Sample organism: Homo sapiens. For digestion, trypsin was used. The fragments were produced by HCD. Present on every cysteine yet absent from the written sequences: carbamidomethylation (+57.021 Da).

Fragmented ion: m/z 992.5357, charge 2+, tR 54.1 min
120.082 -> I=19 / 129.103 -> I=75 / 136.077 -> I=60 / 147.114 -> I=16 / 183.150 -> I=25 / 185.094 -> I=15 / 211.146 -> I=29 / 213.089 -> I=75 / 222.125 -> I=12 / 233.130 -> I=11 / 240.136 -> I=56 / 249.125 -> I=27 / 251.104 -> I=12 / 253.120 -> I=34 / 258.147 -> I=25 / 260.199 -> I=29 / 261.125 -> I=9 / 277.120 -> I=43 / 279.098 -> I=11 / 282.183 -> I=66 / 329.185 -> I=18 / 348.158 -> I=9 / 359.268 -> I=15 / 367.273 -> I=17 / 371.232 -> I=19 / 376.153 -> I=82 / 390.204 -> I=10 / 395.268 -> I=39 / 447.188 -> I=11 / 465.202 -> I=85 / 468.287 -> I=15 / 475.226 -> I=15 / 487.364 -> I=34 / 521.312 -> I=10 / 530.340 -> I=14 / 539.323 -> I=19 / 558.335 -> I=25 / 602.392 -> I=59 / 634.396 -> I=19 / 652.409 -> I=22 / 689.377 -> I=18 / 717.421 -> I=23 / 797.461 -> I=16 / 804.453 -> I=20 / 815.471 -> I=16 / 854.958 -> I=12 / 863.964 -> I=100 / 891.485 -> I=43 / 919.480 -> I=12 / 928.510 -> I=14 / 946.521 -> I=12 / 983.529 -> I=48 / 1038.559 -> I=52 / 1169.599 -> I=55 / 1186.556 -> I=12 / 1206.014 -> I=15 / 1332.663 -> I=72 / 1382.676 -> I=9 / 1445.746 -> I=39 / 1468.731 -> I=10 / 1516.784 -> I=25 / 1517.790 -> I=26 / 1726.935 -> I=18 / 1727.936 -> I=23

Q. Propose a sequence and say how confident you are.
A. EKPLALYMFSSN[Deamidated]DKVIK (high)

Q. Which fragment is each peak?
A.
147.114  y1+
260.199  y2+
359.268  y3+
487.364  y4+
602.392  y5+
717.421  y6+
804.453  y7+
891.485  y8+
1038.559  y9+
1169.599  y10+
1332.663  y11+
1445.746  y12+
1516.784  y13+
1726.935  y15+
863.964  y15++
258.147  b2+
468.287  b4+
539.323  b5+
652.409  b6+
815.471  b7+
946.521  b8+
1382.676  b12+
919.480  b16++
129.103  y1-H2O+
854.958  y15-H2O++
240.136  b2-H2O+
521.312  b5-H2O+
634.396  b6-H2O+
797.461  b7-H2O+
928.510  b8-H2O+
983.529  precursor-H2O++
183.150  int(PL-CO)
211.146  int(PL)
282.183  int(PLA)
395.268  int(PLAL)
558.335  int(PLALY)
689.377  int(PLALYM)
120.082  Imm-F
136.077  Imm-Y
1517.790  y13+ 13C
1727.936  y15+ 13C